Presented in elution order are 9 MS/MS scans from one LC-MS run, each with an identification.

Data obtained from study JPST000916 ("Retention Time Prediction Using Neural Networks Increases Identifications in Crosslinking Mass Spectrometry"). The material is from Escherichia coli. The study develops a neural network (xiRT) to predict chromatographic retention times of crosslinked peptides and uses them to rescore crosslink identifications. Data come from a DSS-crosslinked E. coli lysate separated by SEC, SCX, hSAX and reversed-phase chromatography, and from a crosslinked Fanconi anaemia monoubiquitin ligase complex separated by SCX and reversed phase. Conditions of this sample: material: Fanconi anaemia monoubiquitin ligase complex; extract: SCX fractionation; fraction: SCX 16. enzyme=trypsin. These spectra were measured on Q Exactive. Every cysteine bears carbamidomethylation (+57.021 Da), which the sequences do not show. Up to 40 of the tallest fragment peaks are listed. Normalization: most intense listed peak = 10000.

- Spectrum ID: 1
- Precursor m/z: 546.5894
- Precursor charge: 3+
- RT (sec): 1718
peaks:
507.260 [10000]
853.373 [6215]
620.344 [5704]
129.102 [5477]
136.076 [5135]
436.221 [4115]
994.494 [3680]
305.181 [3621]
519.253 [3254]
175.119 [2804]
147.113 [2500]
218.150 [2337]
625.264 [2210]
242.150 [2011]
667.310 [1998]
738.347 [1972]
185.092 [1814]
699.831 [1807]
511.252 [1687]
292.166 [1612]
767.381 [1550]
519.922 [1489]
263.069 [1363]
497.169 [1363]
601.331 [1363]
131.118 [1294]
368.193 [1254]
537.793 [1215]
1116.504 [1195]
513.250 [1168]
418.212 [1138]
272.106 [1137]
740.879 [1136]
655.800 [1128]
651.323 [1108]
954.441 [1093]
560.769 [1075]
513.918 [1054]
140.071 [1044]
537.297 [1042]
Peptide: ETYKYADM[Oxidation]LAMSAK, 0.99
Modifications: oxidation on M8
Precursor mass error: -0.8 ppm
Stretches of unproven order: E1-K4, Y5-D7
Assignments:
y5 507.26
b7-18 853.37
y6 620.34
y1-18 129.10
immonium Y 136.08
y4 436.22
y3 305.18
y1 147.11
y2 218.15
b5-18 667.31
b6-18 738.35
internal YK 292.17
y7 767.38
internal DM[Oxidation] 263.07
internal YADM[Oxidation] 497.17
y10 1116.50
y4-18 418.21

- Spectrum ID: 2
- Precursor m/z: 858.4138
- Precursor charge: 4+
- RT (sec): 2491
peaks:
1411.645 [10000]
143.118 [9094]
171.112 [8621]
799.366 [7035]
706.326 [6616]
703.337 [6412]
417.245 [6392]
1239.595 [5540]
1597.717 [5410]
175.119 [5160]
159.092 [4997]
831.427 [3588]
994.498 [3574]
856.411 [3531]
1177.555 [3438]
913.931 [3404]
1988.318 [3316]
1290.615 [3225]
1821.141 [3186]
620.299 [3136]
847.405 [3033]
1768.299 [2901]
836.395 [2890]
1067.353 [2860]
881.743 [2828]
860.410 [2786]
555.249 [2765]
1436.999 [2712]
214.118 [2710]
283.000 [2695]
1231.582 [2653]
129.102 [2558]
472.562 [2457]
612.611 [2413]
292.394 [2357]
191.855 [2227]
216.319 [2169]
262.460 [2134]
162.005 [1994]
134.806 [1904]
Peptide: AVTGTM[Oxidation]LVAAM[Oxidation]KEDGVNIWGDGSTYKGNDIER, 0.90
Modifications: oxidation on M6 and oxidation on M11
Precursor mass error: +2.3 ppm
Stretches of unproven order: A1-V2, T3-I18, G20-D21, G22-T24, G27-D29, I30-E31
Assignments:
y13 1411.65
a2 143.12
b2 171.11
y14^2+ 799.37
y13^2+ 706.33
y6 703.34
y3 417.25
y11 1239.60
y14 1597.72
y1 175.12
immonium W 159.09
y7 831.43
y8 994.50
y11^2+ 620.30
internal VN 214.12

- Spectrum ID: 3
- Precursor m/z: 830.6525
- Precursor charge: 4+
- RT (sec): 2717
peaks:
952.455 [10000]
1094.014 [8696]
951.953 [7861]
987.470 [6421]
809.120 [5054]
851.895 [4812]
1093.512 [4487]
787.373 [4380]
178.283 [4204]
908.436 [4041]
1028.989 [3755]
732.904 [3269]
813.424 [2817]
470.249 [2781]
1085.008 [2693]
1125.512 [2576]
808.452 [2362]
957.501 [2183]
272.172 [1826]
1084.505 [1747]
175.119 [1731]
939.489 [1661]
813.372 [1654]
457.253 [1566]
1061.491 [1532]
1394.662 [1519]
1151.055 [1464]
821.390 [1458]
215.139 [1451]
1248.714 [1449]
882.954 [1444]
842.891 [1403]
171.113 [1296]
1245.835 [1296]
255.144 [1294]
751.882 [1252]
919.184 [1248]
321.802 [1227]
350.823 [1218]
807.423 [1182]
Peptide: IGVTKQDNTIEM[Oxidation]ASLESCIREDLNENAPR, 0.90
Modifications: oxidation on M12
Precursor mass error: -0.3 ppm
Stretches of unproven order: I1-G2, V3-T9, E11-M12, S17-D22, L23-E25, N26-A27
Assignments:
y16^2+ 13C 952.46
y19-64^2+ 13C 1094.01
y16^2+ 951.95
y17^2+ 987.47
y14^2+ 851.90
y19-64^2+ 1093.51
y13^2+ 787.37
y15^2+ 908.44
y7 813.42
b9-18^2+ 470.25
y19^2+ 1125.51
b9 957.50
y2 272.17
y1 175.12
b9-18 939.49
y4 457.25
internal TI 215.14
y14-18^2+ 842.89
b2 171.11
y2-17 255.14

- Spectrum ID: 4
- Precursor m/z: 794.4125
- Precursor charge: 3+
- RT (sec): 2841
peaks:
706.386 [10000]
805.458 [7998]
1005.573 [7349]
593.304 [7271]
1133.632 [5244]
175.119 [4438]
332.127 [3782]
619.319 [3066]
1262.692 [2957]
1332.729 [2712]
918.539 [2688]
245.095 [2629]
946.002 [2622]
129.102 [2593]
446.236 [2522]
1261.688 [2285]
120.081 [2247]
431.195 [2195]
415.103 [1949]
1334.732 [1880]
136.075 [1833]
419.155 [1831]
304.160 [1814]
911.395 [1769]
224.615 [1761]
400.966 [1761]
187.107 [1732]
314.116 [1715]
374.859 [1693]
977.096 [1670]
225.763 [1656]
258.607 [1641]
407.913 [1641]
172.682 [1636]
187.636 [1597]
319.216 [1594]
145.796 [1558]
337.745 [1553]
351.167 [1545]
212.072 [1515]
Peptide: QKQYAPM[Oxidation]SVAQQSLVLFAAER, 0.99
Modifications: oxidation on M7
Precursor mass error: -2.2 ppm
Stretches of unproven order: Q1-A5, P6-V9
Assignments:
y6 706.39
y7 805.46
y9 1005.57
y5 593.30
y10 1133.63
y1 175.12
internal PM[Oxidation]S 332.13
b5 619.32
y11 13C 1262.69
y12 1332.73
y8 918.54
internal PM[Oxidation] 245.10
y4 446.24
y11 1261.69
b2-18^2+ 120.08
internal PM[Oxidation]SV 431.20
immonium Y 136.08
y2 304.16
internal SV 187.11
internal PM[Oxidation]S-18 314.12

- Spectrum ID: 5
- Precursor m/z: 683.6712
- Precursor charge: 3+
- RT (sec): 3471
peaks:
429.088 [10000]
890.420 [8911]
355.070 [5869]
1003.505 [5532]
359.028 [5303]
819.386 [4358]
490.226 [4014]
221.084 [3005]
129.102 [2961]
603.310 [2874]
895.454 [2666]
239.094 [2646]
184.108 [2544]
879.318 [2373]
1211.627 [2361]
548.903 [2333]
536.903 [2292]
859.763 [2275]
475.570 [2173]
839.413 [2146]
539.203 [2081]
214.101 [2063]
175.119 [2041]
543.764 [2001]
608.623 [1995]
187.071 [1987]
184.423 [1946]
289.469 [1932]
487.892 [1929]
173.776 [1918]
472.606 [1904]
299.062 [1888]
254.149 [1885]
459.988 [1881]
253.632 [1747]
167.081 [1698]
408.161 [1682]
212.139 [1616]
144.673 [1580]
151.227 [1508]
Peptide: QMLGEEMKVIASELGEER, 0.90
Modifications: none
Precursor mass error: -0.0 ppm
Stretches of unproven order: Q1-M2, L3-V9, S12-E13, G15-E17
Assignments:
y8 890.42
y9 1003.51
y7 819.39
y4 490.23
y5 603.31
y16^2+ 895.45
y1 175.12

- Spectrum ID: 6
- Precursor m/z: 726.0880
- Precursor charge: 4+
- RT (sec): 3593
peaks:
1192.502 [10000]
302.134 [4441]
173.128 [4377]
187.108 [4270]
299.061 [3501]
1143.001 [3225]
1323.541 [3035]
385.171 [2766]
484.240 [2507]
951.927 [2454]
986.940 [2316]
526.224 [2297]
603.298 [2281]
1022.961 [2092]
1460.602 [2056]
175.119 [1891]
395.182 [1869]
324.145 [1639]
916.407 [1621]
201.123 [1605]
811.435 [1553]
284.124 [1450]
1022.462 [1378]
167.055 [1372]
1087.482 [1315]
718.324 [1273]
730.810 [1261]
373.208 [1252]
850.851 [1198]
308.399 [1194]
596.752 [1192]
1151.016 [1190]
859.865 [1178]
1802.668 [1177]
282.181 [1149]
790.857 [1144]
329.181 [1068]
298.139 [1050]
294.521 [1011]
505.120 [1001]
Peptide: VSDVTVQEAAAIAWHMPFDDDQYHR, 0.90
Modifications: none
Precursor mass error: +1.4 ppm
Stretches of unproven order: V1-S2, V4-V6, Q7-E8, A10-W14, P17-D20, Q22-H24
Assignments:
y9 1192.50
b3 302.13
internal VT-28 173.13
b2 187.11
y10 1323.54
b5-18 484.24
y16^2+ 986.94
internal AWHM 526.22
y4 603.30
y17^2+ 13C 1022.96
y11 1460.60
y1 175.12
internal AWH 395.18
internal WH 324.15
internal VT 201.12
b3-18 284.12
y17^2+ 1022.46
y5 718.32
y11^2+ 730.81
y13-17^2+ 850.85
y9^2+ 596.75
y19^2+ 1151.02
internal TVQ 329.18

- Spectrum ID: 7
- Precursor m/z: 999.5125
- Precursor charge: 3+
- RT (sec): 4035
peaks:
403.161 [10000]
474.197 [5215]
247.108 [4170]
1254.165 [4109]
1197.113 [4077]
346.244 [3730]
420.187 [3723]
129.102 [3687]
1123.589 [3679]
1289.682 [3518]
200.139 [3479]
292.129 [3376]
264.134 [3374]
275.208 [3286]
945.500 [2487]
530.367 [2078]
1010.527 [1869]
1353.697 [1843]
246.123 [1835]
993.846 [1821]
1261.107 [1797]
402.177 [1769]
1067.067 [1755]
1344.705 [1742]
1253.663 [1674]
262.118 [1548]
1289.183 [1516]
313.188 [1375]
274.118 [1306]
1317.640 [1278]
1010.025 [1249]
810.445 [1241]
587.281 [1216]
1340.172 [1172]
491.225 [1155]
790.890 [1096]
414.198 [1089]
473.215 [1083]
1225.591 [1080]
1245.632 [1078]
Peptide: QYQALFNLEGVDLEFRDEALDAIAKK, 0.90
Modifications: none
Precursor mass error: -4.5 ppm
Stretches of unproven order: Q1-Y2, N7-L8, G10-D21, A22-I23
Assignments:
b3-17 403.16
b4-17 474.20
y22^2+ 13C 1254.17
y21^2+ 1197.11
y3 346.24
b3 420.19
y1-18 129.10
y20^2+ 1123.59
y23^2+ 13C 1289.68
internal AK 200.14
b2 292.13
a2 264.13
y2 275.21
y17^2+ 945.50
y5 530.37
y18^2+ 13C 1010.53
precursor-17^3+ 993.85
b22-17^2+ 1261.11
b3-18 402.18
y24-17^2+ 1344.71
y22^2+ 1253.66
internal FN 262.12
y23^2+ 1289.18
internal QAL 313.19
b2-18 274.12
b23-17^2+ 1317.64
y18^2+ 1010.03
b5-17 587.28
b4 491.23
internal NLEG 414.20
b4-18 473.22
b11-18 1245.63

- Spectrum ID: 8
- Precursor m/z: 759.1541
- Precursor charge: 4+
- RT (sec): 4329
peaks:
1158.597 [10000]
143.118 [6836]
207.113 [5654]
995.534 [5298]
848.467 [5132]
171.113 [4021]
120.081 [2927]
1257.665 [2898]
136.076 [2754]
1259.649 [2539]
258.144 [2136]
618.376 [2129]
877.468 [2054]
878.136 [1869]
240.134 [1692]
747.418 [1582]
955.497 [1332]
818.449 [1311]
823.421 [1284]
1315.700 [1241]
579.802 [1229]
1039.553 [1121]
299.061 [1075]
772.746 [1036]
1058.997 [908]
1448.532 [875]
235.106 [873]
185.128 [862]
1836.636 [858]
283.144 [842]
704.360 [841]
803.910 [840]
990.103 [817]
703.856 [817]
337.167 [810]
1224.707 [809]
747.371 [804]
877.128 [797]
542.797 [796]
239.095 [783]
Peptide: GLSFGGSLIRPEATGYGLVYFTEAMLKR, 0.90
Modifications: none
Precursor mass error: +2.6 ppm
Stretches of unproven order: G1-L2, G5-Y16, G17-L18, A24-R28
Assignments:
y9 1158.60
a2 143.12
internal SF-28 207.11
y8 995.53
y7 848.47
b2 171.11
immonium F 120.08
y10 1257.67
immonium Y 136.08
b3 258.14
y5 618.38
y24^3+ 13C 877.47
b3-18 240.13
y6 747.42
b17-18^2+ 823.42
y9^2+ 579.80
internal SF 235.11
b16^2+ 803.91
y24^3+ 877.13

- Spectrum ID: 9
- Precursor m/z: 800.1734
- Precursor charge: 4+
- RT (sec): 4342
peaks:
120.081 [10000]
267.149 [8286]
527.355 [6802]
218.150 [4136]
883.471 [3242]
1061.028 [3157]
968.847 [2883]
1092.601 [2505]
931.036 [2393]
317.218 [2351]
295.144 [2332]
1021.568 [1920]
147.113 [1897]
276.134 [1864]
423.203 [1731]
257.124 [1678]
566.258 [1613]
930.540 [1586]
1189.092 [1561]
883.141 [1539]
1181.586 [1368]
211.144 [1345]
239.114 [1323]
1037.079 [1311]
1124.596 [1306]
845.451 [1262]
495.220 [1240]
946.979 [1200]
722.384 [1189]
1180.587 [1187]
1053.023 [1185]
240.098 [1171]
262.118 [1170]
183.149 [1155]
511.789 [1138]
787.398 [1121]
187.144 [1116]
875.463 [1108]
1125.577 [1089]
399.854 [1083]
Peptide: FFQQPALRDVTIEEFNAVAHELDPIVAK, 0.90
Modifications: none
Precursor mass error: +2.7 ppm
Stretches of unproven order: P5-V18, H20-D23, P24-I25
Assignments:
immonium F 120.08
a2 267.15
y5 527.36
y2 218.15
y24^3+ 13C 883.47
y10 1092.60
y3 317.22
b2 295.14
y9 1021.57
y1 147.11
internal FQ 276.13
b3 423.20
internal QQ 257.12
y24^3+ 883.14
internal PI 211.14
internal HELD 495.22
internal FN 262.12
internal PI-28 183.15